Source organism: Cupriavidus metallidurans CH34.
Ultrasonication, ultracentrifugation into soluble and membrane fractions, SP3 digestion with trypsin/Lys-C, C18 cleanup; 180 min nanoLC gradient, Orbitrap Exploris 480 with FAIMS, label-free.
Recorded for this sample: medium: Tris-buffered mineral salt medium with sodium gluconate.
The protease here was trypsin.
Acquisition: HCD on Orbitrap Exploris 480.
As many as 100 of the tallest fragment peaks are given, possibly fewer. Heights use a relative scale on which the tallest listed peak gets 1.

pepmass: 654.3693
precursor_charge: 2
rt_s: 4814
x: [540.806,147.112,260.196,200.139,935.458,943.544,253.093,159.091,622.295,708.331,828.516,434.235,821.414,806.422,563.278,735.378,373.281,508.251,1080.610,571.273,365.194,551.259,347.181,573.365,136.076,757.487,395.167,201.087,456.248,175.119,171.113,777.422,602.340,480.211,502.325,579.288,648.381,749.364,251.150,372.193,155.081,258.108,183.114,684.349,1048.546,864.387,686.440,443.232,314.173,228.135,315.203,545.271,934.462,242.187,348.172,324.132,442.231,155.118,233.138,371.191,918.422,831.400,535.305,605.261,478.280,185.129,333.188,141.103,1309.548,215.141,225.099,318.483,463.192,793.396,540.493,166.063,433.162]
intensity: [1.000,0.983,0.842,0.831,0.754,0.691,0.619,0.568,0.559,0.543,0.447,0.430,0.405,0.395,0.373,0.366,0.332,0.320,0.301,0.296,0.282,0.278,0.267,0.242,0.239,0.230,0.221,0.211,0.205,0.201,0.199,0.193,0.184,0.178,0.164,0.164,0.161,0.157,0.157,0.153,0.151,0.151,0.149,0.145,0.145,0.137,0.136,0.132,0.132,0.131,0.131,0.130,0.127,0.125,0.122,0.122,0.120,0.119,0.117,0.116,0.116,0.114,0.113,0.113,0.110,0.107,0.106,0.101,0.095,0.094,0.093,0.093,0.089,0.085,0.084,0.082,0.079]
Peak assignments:
| m/z | ion |
|---|---|
| 147.112 | y1 |
| 260.196 | y2 |
| 373.281 | y3 |
| 502.325 | y4 |
| 573.365 | y5 |
| 686.440 | y6 |
| 757.487 | y7 |
| 828.516 | y8 |
| 943.544 | y9 |
| 1080.610 | y10 |
| 540.806 | y10^2+ |
| 228.135 | b2 |
| 365.194 | b3 |
| 480.211 | b4 |
| 551.259 | b5 |
| 622.295 | b6 |
| 735.378 | b7 |
| 806.422 | b8 |
| 935.458 | b9 |
| 1048.546 | b10 |
| 242.187 | y2-H2O |
| 347.181 | b3-H2O |
| 348.172 | b3-NH3 |
| 463.192 | b4-NH3 |
| 605.261 | b6-NH3 |
| 918.422 | b9-NH3 |
| 200.139 | a2 |
| 185.129 | internal AI |
| 201.087 | internal AE |
| 225.099 | internal HD-CO |
| 251.150 | internal LH |
| 253.093 | internal HD |
| 258.108 | internal DAA |
| 314.173 | internal IAE |
| 324.132 | internal HDA |
| 371.191 | internal DAAI |
| 395.167 | internal HDAA |
Possible peptides:
1. NLHDAAIAEILK, probability 99%
Elemental formula: C58H98N16O18
Mass error: -0.3 ppm
Intensity explained: 62%
Cleavages seen: 10 of 11
Organism: Cupriavidus metallidurans
Measured neutral mass: 1306.724 Da
Residues the ladder does not order: N1-L2